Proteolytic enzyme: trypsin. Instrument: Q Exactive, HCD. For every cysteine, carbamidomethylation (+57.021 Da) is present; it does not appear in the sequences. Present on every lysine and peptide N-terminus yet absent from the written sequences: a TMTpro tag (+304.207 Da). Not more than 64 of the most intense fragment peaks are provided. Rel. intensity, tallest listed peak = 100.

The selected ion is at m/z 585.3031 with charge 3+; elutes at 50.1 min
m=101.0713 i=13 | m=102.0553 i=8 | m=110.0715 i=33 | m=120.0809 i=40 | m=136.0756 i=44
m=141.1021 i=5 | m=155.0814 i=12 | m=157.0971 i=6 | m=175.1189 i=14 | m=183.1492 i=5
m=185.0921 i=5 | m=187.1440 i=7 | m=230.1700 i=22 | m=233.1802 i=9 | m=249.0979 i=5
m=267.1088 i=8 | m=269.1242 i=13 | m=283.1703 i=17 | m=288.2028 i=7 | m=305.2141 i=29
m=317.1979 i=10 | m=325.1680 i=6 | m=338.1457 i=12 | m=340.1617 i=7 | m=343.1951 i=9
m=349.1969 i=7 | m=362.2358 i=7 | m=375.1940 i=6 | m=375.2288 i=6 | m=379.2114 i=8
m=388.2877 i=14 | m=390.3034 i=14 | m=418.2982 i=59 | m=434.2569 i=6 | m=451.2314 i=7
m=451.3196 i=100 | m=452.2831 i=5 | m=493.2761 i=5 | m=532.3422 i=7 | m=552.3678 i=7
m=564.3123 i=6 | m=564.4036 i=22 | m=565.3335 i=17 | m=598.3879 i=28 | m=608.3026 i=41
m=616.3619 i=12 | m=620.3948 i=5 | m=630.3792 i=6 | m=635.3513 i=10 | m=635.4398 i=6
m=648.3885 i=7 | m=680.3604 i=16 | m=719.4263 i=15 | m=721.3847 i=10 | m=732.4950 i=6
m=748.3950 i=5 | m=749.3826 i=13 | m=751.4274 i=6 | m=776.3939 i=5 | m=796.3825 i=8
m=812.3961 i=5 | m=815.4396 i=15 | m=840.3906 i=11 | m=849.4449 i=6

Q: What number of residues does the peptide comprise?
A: It has 9 residues.

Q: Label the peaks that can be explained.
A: 451.3196 (y(1)) | 418.2982 (b(1)) | 120.0809 (immonium F) | 305.2141 (cleaved tag) | 598.3879 (y(2)) | 565.3335 (b(2)) | 680.3604 (b(3)) | 815.4396 (y(4)) | 390.3034 (a(1)) | 616.3619 (b(3)-CH4SO) | 840.3906 (b(4)) | 776.3939 (b(4)-CH4SO) | 812.3961 (a(4))

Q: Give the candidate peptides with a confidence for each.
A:
  IM(+15.99)DCVGCFK: almost certain, 99%

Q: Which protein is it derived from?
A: ERO1-like protein alpha (ERO1A, Q96HE7), residues 388 to 396.

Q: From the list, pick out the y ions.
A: y1, y2 and y4.

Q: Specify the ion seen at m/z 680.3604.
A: The peak at m/z 680.3604 is assigned to b(3), which represents the first 3 residues (IMD), charge 1+.

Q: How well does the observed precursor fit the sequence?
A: The m/z calculates to 585.3025, so the error is +0.9 ppm.